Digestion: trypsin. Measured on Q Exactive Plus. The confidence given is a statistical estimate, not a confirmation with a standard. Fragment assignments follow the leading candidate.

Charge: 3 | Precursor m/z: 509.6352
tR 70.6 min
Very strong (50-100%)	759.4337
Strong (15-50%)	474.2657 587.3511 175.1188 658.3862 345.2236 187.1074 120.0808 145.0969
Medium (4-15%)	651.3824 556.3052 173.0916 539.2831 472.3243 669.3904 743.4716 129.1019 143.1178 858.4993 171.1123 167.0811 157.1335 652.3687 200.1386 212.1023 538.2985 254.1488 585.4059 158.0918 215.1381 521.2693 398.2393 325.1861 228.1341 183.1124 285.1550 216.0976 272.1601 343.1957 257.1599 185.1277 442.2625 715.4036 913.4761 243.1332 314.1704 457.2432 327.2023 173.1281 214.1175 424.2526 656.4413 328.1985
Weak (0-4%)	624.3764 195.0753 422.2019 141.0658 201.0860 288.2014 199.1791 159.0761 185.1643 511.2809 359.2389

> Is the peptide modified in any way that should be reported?
None.

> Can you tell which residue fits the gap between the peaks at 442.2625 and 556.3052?
For a gap of 114.0427, the match is asparagine (N), with residue mass 114.0429.

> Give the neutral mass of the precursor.
In daltons, 1525.884, from (m/z − 1.00728) × 3.

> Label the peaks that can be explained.
175.12 = y1, 345.22 = y3, 474.27 = y4, 587.35 = y5, 658.39 = y6, 759.43 = y7, 858.50 = y8, 171.11 = b2, 272.16 = b3, 343.20 = b4, 442.26 = b5, 556.31 = b6, 669.39 = b7, 158.09 = y1-NH3, 257.16 = y2-NH3, 328.20 = y3-NH3, 457.24 = y4-NH3, 254.15 = b3-H2O, 325.19 = b4-H2O, 424.25 = b5-H2O, 538.30 = b6-H2O, 539.28 = b6-NH3, 651.38 = b7-H2O, 652.37 = b7-NH3, 143.12 = a2, 141.07 = int GT-H2O, 145.10 = int TA-CO, 157.13 = int AL-CO, 159.08 = int GT, 173.09 = int TA, 185.13 = int AL, 200.14 = int NL-CO, 201.09 = int EA, 214.12 = int VN, 215.14 = int LE-CO, 228.13 = int NL, 243.13 = int LE, 285.16 = int AVN, 314.17 = int ALE, 327.20 = int VNL, 398.24 = int AVNL

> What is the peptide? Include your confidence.
LGTAVNLVTALEAVR
Chance of being right: 0.99

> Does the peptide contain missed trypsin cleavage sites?
Zero.